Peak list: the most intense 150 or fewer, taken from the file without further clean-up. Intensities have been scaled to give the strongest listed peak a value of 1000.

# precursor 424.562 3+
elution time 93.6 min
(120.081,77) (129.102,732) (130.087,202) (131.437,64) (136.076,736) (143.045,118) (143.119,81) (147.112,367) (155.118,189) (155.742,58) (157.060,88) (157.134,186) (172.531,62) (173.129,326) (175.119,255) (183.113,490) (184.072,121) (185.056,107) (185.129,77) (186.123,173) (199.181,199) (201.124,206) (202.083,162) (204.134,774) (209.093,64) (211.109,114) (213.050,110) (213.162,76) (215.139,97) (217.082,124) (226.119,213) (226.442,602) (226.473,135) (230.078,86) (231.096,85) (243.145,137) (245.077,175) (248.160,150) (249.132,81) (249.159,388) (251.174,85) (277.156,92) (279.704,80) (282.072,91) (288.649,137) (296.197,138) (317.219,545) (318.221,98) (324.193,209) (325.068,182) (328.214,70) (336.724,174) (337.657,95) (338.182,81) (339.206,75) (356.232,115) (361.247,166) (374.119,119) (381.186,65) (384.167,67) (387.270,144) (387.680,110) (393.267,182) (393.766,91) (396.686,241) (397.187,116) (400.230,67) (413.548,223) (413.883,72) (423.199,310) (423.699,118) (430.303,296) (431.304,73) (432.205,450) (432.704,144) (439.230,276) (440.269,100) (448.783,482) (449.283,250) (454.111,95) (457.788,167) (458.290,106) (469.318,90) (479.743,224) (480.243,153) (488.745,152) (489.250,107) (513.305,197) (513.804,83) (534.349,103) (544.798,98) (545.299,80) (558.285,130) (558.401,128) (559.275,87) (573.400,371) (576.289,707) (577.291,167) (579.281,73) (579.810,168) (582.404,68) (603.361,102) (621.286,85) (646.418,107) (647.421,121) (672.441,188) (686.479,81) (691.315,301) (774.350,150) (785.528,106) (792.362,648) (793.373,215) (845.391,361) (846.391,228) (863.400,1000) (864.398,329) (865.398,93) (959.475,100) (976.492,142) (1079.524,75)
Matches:
  LS[Dehydrated]IIATDHTYR 0.75
Ions assigned: imm Y = 136.076, a2+ = 155.118, y1+ = 175.119, b2+ = 183.113, y4++ = 288.649, b3+ = 296.197, y2+ = 338.182, y6-H2O++ = 387.680, y6++ = 396.686, y6++ iso1 = 397.187, y7++ = 432.205, y7++ iso1 = 432.704, y3+ = 439.230, y8-H2O++ = 479.743, y8-H2O++ iso1 = 480.243, y8++ = 488.745, y8++ iso1 = 489.250, y4+ = 576.289, y4+ iso1 = 577.291, y5+ = 691.315, y6-H2O+ = 774.350, y6+ = 792.362, y6+ iso1 = 793.373, y7-H2O+ = 845.391, y7-H2O+ iso1 = 846.391, y7+ = 863.400, y7+ iso1 = 864.398, y7+ iso2 = 865.398, y8+ = 976.492

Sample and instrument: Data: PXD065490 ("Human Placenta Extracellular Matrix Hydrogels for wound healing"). Source species: Homo sapiens. The sample: material: decellularized placental extracellular matrix. Digestion was done with trypsin. Acquisition instrument: Orbitrap Exploris 480.